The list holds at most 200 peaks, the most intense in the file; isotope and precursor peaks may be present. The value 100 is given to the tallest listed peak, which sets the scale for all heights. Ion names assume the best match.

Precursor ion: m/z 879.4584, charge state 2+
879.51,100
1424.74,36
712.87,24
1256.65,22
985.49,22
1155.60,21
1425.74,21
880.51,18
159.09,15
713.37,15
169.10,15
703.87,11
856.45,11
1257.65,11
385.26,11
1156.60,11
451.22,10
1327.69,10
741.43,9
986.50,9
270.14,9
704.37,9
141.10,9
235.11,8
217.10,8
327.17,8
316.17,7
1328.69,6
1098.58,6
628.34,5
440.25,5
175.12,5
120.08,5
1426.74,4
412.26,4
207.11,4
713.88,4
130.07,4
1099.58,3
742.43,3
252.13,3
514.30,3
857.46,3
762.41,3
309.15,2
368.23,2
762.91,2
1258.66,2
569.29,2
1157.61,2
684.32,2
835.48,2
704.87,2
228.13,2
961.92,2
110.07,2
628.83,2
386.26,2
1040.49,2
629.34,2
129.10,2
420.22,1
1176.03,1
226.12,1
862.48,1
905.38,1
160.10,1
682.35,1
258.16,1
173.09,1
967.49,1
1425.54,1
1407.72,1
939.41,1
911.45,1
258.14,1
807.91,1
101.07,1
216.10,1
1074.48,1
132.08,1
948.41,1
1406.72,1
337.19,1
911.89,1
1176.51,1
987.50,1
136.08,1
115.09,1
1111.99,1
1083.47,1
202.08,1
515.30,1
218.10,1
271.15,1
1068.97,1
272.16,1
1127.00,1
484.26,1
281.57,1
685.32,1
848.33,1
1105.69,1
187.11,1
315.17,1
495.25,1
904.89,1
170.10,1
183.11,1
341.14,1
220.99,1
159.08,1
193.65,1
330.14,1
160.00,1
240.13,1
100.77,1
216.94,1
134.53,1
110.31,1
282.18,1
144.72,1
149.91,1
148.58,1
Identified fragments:
1424.74 y13
712.87 y13++
1256.65 y11
985.49 y8
1155.60 y10
1425.74 y13 isotope
713.37 y13++ isotope
169.10 internal PA
703.87 y13-H2O++
856.45 y7
1257.65 y11 isotope
385.26 y3
1156.60 y10 isotope
1327.69 y12
741.43 y6
986.50 y8 isotope
270.14 internal PAT
704.37 y13-H2O++ isotope
141.10 internal PA-CO
235.11 b2
217.10 b2-H2O
327.17 internal PATG
316.17 b3-H2O
1328.69 y12 isotope
1098.58 y9
628.34 y5
440.25 internal PATGI
175.12 y1
120.08 Imm-F
1426.74 y13 2nd isotope
207.11 a2
713.88 y13++ 2nd isotope
1099.58 y9 isotope
742.43 y6 isotope
252.13 internal PAT-H2O
514.30 y4
857.46 y7 isotope
762.41 y14++
368.23 y3-NH3
762.91 y14++ isotope
1258.66 y11 2nd isotope
569.29 y10-H2O++
1157.61 y10 2nd isotope
704.87 y13-H2O++ 2nd isotope
228.13 internal LN
628.83 y11++
386.26 y3 isotope
173.09 internal AT
967.49 y8-H2O
1407.72 y13-NH3
1406.72 y13-H2O
987.50 y8 2nd isotope
515.30 y4 isotope
218.10 b2-H2O isotope
271.15 internal PAT isotope
272.16 internal TGI
484.26 b5-H2O
187.11 internal SV
170.10 internal PA isotope
341.14 internal NEP
159.08 internal TG
Best match: FSVPATGIEDLNEPIR
Reliability: 99%
Not ruled out: none found
Modified residues: none
Molecular formula: C78H124N20O26
Calculated mass: 1756.8996 Da
Precursor mass error: +1.5 ppm
Cleavages seen: 13 of 15
Residues whose order the peaks leave open: F1-S2, P14-I15

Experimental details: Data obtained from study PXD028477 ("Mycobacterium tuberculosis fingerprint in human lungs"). Organisms in this study: Homo sapiens and Mycobacterium tuberculosis H37Rv. Conditions of this sample: material: exhaled breath condensate; extract: total protein, trypsin digest. Proteins were subjected to digestion with trypsin. Analysis was carried out on Q Exactive HF-X.